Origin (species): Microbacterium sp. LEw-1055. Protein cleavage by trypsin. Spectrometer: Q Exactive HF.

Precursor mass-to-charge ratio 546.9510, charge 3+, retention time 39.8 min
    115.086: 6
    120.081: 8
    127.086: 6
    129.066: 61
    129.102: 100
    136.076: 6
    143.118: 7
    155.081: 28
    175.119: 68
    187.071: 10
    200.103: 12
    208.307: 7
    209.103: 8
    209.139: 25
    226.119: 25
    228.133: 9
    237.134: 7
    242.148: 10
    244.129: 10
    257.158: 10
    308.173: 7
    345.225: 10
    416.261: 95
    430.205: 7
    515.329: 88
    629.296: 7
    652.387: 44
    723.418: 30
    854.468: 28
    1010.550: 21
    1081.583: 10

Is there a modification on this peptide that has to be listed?
No, there is none to report.

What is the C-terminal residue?
It is arginine (R).

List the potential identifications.
GAADDKAGVMAHVAAVR, 98%

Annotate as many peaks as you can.
175.119: y1
345.225: y3
416.261: y4
515.329: y5
652.387: y6
723.418: y7
854.468: y8
1010.550: y10
1081.583: y11
129.066: b2
200.103: b3
629.296: b7
257.158: y2-17
187.071: internal AD
209.103: internal AH
209.139: internal HV-28
228.133: internal AGV
237.134: internal HV
242.148: internal VAA
244.129: internal DK
308.173: internal AHV

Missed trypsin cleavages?
1 left uncut: after K6.

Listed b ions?
b2, b3 and b7.

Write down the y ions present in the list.
y1, y3, y4, y5, y6, y7, y8, y10 and y11.